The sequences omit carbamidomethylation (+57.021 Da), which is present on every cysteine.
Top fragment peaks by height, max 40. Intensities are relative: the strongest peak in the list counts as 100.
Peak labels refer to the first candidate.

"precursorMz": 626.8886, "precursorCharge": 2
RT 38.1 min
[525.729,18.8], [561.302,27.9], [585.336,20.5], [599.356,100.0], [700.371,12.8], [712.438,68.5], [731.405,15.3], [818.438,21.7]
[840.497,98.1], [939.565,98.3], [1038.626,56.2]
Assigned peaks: y5 at 599.356; y6 at 712.438; y7 at 840.497; y8 at 939.565; y9 at 1038.626
Putative IDs:
1. ITVVQIPIDVR (99%)
PTMs: none | Mass error: +6.0 ppm | Explained intensity: 78% | Measured neutral mass: 1251.763 Da | Residues the ladder does not order: I1-T2, P7-R11

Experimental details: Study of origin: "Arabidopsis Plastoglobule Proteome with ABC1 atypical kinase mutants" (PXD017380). The sample was sourced from Arabidopsis thaliana. The sample: strain: Col-0; time: 2.5 weeks growth; medium: soil, 16 hour photoperiod. The enzyme used for digestion was trypsin. Source instrument: Q Exactive.